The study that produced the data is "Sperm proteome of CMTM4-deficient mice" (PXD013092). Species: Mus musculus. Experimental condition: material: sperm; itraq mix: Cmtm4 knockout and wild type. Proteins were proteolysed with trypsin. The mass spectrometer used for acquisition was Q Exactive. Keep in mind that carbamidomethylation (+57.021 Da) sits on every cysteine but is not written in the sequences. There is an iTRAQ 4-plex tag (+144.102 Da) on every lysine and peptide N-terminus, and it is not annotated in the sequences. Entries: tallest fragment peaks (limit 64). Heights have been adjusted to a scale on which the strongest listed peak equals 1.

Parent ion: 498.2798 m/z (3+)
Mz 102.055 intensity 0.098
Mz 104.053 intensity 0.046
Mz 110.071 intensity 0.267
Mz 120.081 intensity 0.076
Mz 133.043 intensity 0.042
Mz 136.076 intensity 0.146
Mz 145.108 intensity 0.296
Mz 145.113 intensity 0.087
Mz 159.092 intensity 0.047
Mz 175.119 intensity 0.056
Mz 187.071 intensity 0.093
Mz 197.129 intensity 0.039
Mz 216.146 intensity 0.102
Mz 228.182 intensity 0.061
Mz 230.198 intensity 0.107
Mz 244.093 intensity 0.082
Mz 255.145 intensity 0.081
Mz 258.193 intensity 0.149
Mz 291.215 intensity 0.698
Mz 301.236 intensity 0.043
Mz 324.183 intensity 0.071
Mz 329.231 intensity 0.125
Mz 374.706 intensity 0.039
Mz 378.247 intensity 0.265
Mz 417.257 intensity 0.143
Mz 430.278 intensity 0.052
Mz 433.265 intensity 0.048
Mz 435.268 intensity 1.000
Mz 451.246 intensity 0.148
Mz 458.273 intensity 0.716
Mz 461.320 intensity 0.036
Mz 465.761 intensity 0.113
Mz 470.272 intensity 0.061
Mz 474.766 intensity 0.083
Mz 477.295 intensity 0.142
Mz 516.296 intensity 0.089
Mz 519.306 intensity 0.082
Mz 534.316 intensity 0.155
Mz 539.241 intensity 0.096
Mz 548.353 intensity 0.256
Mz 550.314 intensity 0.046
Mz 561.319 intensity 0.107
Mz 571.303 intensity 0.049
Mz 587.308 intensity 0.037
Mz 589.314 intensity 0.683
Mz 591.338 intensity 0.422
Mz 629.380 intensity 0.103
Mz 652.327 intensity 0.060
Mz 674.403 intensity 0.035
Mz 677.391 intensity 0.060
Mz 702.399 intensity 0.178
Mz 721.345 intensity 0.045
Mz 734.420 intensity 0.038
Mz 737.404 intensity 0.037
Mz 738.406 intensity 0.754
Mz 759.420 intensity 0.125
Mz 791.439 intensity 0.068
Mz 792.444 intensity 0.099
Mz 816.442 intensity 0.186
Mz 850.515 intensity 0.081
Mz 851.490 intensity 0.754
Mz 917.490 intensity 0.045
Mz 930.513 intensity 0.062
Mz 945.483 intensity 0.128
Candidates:
1) AIEMLGGELGSK (prob. 99%)
Modified residues: only the fixed ones; Chemical formula: C59[13C]6H113N15[15N]2O20S; Error: -2.3 ppm; Share of listed intensity explained: 54%; Source protein: Fumarate hydratase, mitochondrial (Fh, P97807); Protein positions: 158-169; Neutral mass: 1491.818 Da; Stretches of unproven order: none
Peak identities: 435.268: y3, 458.273: b3, 291.215: y1, 589.314: b4, 145.108: whole tag, 378.247: y2, 548.353: y4, 816.442: b7, 702.399: b5, 417.257: y3-H2O, 945.483: b8, 329.231: b2, 759.420: b6, 561.319: a4, 216.146: b1, 102.055: E immonium, 187.071: GE internal, 244.093: GGE internal, 791.439: y7, 677.391: y5, 430.278: a3, 571.303: b4-H2O, 104.053: M immonium, 917.490: a8, 301.236: a2, 734.420: y6, 674.403: a5